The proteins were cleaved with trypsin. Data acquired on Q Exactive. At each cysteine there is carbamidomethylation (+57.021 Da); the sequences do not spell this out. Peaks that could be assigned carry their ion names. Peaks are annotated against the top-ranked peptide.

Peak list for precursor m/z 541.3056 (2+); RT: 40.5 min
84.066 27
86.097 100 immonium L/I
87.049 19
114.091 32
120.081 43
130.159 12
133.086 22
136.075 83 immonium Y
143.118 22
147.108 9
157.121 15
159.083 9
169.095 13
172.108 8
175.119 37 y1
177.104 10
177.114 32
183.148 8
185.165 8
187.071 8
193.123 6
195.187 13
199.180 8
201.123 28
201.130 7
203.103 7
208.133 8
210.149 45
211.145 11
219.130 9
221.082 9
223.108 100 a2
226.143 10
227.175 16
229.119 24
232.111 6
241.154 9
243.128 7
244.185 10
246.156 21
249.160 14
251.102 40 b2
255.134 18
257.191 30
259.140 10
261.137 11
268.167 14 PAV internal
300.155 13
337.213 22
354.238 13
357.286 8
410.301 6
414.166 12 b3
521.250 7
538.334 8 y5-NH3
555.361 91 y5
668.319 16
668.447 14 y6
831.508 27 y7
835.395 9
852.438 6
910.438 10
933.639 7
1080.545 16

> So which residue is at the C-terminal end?
R, that is, arginine.

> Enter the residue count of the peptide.
It contains 9 residues.

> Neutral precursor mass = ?
Computed: 1080.597 Da. Method: (m/z − 1.00728) × 2.

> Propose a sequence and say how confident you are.
SYYIPAVLR
Match confidence: 0.99

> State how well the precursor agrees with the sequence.
Calculated m/z: 541.3057; error: -0.1 ppm.

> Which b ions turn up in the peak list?
b2 and b3.

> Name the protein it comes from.
HNH nuclease domain-containing protein (LOC112281936, A0A2K1KMM3, Physcomitrium patens), residues 178 to 186.